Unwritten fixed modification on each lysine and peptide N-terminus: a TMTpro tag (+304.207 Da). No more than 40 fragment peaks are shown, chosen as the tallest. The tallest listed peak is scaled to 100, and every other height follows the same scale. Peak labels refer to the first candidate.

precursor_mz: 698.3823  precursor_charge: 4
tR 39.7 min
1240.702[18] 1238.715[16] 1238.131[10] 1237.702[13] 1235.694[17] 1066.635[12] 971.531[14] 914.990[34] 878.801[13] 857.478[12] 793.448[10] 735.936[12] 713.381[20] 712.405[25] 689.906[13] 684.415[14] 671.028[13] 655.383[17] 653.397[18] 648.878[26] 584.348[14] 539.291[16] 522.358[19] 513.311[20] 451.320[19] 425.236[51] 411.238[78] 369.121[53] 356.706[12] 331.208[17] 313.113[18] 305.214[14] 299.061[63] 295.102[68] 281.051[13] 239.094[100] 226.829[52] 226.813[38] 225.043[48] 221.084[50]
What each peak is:
- y1 +K, 451.320
- y2 +A, 522.358
- y3 +M, 653.397
- y7^2, 735.936
- y8^2 +D, 793.448
- y9^2 +Q, 857.478
- y10^2 +D, 914.990
- y11^2 +I, 971.531
- b2 +AH, 513.311
- b3 +A, 584.348
- b4 +A, 655.383
- b5 +G, 712.405
- b5^2, 356.706
- b6^2 +H, 425.236
- b8^2 +ID, 539.291
- b14^3, 713.381
- a5, 684.415
- intact tag, 305.214
Possible peptides: {"AHAAGHIDQDKQEQMAK": 0.99}
PTMs: only the fixed ones
Backbone bonds with an ion: 12 of 16
Observed mass: 2789.500 Da

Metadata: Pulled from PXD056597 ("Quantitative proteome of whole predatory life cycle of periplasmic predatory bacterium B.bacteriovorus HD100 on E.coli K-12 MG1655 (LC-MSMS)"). Sample from Bdellovibrio bacteriovorus HD100. Conditions of this sample: strain: HD100 and K-12 MG1655; material: cell pellet; genotype: wild type; medium: Ca/HEPES buffer. The sample was digested using trypsin. Run on Orbitrap Fusion Lumos.